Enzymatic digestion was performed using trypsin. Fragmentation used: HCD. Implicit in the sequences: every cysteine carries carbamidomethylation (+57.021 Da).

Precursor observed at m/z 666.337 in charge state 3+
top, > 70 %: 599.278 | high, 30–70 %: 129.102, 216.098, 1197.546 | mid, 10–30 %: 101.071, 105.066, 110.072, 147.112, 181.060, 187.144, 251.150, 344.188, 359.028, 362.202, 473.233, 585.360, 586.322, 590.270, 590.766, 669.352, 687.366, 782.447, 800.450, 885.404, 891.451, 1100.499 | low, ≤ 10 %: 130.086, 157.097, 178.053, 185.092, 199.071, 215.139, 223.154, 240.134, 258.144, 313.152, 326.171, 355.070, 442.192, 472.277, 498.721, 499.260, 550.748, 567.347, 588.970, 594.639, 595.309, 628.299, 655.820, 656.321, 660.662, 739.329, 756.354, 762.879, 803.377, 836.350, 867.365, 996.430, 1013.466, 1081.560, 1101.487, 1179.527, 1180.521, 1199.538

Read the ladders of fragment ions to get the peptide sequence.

Precursor at m/z 666.337 and 3+, hence neutral mass 1995.989 Da.

y series, read from the C-terminus, beginning at water plus a proton (19.018):
y1 147.112: +128.094 = K
y3 362.202: +215.090 = a gap that could be N + T, or Q + S
y4 499.260: +137.058 = H
y5 628.299: +129.039 = E
y6 756.354: +128.055 = Q
y7 885.404: +129.050 = E
y8 1013.466: +128.062 = Q
y9 1100.499: +87.033 = S
y10 1197.546: +97.047 = P
Going from the last y ion to the whole peptide (MH+): 799.45 = an unread stretch

Reading from the N-terminal end, the b series starts at a proton (1.007):
b2 216.098: +215.091 = a gap that could be N + T, or Q + S
b3 344.188: +128.090 = K
b4 473.233: +129.045 = possibly E
b5 586.322: +113.089 = L/I
b6 687.366: +101.044 = T
b7 800.450: +113.084 = L/I

Result: {215.091}K{129.045}LTLPSQEQEH{215.090}K, incomplete where a mass is shown. Any L could be I.

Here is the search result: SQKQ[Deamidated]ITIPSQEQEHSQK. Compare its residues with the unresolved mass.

SQ accounts for the 215.091 gap (calc. 215.091).
Q[Deamidated] accounts for the 129.045 gap (calc. 129.043).
SQ accounts for the 215.090 gap (calc. 215.091).
Its calculated mass is 1995.986 Da, and the precursor gives 1995.989.

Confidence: 0.99
Peak annotations: 147.112: y1 | 362.202: y3 | 499.260: y4 | 628.299: y5 | 756.354: y6 | 885.404: y7 | 1013.466: y8 | 1100.499: y9 | 550.748: y9(2+) | 1197.546: y10 | 599.278: y10(2+) | 655.820: y11(2+) | 762.879: y13(2+) | 891.451: y15(2+) | 594.639: y15(3+) | 216.098: b2 | 344.188: b3 | 473.233: b4 | 586.322: b5 | 687.366: b6 | 800.450: b7 | 129.102: y1-18 | 130.086: y1-17 | 258.144: y2-17 | 739.329: y6-17 | 996.430: y8-17 | 498.721: y8-17(2+) | 1179.527: y10-18 | 1180.521: y10-17 | 590.270: y10-18(2+) | 590.766: y10-17(2+) | 199.071: b2-17 | 669.352: b6-18 | 782.447: b7-18 | 660.662: precursor-17(3+) | 157.097: int(PS-28) | 185.092: int(PS) | 187.144: int(IT-28) | 215.139: int(IT) | 313.152: int(PSQ) | 442.192: int(PSQE) | 472.277: int(KQ[Deamidated]IT) | 101.071: Q immonium | 110.072: H immonium | 656.321: y11(2+) iso1